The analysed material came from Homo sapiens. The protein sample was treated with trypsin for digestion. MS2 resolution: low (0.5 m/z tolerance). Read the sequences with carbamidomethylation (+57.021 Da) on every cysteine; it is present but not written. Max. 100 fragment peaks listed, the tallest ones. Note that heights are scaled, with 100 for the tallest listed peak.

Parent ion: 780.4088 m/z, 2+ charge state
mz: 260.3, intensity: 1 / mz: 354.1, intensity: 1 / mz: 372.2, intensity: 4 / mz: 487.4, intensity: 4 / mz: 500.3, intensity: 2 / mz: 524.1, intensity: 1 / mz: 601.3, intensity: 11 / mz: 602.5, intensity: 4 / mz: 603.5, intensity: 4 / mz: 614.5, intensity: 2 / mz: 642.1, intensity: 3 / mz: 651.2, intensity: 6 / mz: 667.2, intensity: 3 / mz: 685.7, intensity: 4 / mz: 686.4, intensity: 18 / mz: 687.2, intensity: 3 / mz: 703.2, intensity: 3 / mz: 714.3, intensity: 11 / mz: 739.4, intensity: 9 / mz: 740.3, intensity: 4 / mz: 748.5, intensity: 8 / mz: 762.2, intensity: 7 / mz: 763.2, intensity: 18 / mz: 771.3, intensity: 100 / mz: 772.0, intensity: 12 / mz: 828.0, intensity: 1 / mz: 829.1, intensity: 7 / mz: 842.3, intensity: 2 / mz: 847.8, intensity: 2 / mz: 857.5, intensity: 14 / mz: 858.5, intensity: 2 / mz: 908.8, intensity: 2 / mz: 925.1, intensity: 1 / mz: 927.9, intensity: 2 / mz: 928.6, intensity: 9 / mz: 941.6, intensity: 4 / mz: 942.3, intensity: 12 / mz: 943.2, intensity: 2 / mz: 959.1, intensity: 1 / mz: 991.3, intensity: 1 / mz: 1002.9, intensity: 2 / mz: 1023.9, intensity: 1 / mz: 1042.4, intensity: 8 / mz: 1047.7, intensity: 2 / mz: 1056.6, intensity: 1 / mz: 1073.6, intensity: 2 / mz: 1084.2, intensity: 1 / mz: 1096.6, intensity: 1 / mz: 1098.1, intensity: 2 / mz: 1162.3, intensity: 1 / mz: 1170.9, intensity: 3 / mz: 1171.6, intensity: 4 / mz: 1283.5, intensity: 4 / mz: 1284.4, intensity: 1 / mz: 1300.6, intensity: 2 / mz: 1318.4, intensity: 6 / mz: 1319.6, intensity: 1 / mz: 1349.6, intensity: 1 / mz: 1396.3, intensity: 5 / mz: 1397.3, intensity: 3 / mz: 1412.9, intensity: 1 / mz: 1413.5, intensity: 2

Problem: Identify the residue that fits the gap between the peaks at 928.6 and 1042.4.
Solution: A gap of 113.8 fits asparagine (N), residue mass 114.0.

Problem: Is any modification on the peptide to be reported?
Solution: Reportable modification: yes; oxidation on M3 and methylation on E7.

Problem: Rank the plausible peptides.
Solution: {"QIM[Oxidation]ENAE[Methyl]INNIIK": "strong"}

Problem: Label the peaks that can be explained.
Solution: 771.3 = prec-H2O^2, 686.4 = b6-NH3, 857.5 = y7, 942.3 = b8-NH3, 714.3 = y6, 601.3 = y5, 928.6 = y8, 1042.4 = y9, 372.2 = b3-NH3, 1283.5 = b11-NH3, 1171.6 = y10, 602.5 = y5 isotope, 941.6 = b8-H2O, 487.4 = y4, 703.2 = b6, 687.2 = b6-NH3 isotope, 943.2 = b8-NH3 isotope, 858.5 = y7 isotope, 1284.4 = b11-NH3 isotope

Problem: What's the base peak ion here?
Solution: It is prec-H2O^2 at m/z 771.3: the whole peptide after loss of water.

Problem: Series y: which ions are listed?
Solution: y4, y5, y6, y7, y8, y9 and y10.

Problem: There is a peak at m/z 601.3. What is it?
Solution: Ion y5 is the peak at m/z 601.3: the last 5 residues (NNIIK), charge 1+.

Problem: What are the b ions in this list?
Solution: b6.